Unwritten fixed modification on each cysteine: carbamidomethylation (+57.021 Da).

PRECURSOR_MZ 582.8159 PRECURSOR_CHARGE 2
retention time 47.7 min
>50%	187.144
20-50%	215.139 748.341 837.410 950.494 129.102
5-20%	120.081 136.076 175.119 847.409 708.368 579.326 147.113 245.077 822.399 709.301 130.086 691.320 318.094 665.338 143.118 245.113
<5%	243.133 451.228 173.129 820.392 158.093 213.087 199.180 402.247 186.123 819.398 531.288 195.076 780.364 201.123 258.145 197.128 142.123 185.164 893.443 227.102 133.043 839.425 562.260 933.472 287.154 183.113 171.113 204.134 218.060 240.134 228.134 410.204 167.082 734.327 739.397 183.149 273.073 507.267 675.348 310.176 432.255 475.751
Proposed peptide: TLIEEFREK, very high
Modifications: none
Monoisotopic mass: 1163.6186 Da
Precursor mass error: -1.2 ppm
Explained intensity: 56%
Organism: Treponema denticola
Neutral mass: 1163.617 Da
Matched peaks: imm F = 120.081 | y1-H2O = 129.102 | y1-NH3 = 130.086 | y1 = 147.113 | a2 = 187.144 | b2-H2O = 197.128 | b2 = 215.139 | internal IE = 243.133 | y2-H2O = 258.145 | y6-H2O^2+ = 410.204 | y3 = 432.255 | y7^2+ = 475.751 | internal EEFR = 562.260 | y4 = 579.326 | y5 = 708.368 | y6-H2O = 819.398 | y6 = 837.410 | y7-NH3 = 933.472 | y7 = 950.494

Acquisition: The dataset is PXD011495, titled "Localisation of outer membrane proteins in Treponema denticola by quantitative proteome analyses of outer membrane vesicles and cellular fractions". The sample derives from Treponema denticola ATCC 35405. SDS-PAGE for 6 min, in-gel trypsin digestion, Orbitrap (Q Exactive) LC-MS/MS, label-free quantification with MaxQuant. The sample: strain: ATCC 35405. Proteins were proteolysed with trypsin. Measured on Q Exactive.